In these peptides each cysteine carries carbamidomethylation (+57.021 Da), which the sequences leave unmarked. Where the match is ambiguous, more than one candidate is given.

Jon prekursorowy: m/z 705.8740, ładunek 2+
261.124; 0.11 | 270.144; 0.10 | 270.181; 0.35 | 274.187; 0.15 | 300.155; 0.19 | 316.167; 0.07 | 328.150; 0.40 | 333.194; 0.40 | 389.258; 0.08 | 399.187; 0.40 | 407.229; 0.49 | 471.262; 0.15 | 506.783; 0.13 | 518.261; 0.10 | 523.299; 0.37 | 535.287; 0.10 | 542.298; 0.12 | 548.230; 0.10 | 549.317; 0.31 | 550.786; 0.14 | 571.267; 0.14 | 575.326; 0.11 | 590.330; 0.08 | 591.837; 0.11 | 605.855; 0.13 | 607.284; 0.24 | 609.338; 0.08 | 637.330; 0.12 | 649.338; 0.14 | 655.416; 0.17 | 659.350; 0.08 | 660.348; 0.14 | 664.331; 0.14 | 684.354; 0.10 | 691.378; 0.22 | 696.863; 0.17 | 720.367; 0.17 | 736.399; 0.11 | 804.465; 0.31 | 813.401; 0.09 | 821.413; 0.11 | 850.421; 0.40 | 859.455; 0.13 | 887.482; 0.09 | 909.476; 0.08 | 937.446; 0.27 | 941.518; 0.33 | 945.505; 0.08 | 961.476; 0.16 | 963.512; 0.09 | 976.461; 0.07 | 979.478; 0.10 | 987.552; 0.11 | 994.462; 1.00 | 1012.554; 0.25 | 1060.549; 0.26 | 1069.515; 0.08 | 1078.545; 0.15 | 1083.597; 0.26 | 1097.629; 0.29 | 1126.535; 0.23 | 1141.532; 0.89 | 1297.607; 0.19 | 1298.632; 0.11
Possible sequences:
* (+42.01)-ADVAAHITGTVWK: 0.99
PTMs: acetylation on the N-terminus
Monoisotopic mass: 1409.7303 Da
Mass error: +2.2 ppm
Intensity explained: 38%
Cleavages seen: 10 of 12
Protein's organism: Myxococcus xanthus
Observed mass: 1409.733 Da
Residues the ladder does not order: G9-T10, W12-K13
Fragment matches: {"a3": 300.16, "y2-17": 316.17, "b3": 328.15, "y2": 333.19, "b4": 399.19, "y8^2": 471.26, "y9^2": 506.78, "y10^2": 542.30, "y5": 590.33, "y11^2": 591.84, "b6": 607.28, "y12^2": 649.34, "y6": 691.38, "precursor-18^2": 696.86, "b7": 720.37, "y7": 804.47, "b8": 821.41, "y8": 941.52, "b10-18": 961.48, "b10": 979.48, "y9": 1012.55, "b11-18": 1060.55, "b11": 1078.55, "y10": 1083.60}
Looks chimeric with: LGVFGSWEQPYK, 2+, precursor 705.85. Ions: b3 270.18, y3 407.23, y4 535.29, y5 664.33, y7 937.45, y8 994.46, y9 1141.53

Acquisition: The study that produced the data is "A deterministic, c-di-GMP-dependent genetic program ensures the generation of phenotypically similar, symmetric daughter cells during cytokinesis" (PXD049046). Sample source (organism): Myxococcus xanthus. Sample details: material: cells; treatment: biotin 100 µM and cephalexin 35 µg/ml; time: 4 h; medium: 1% CTT liquid medium; extract: streptavidin enrichment of biotinylated proteins, on-bead tryptic digest. The sample was digested using trypsin. Measured on Orbitrap Exploris 480 (HCD).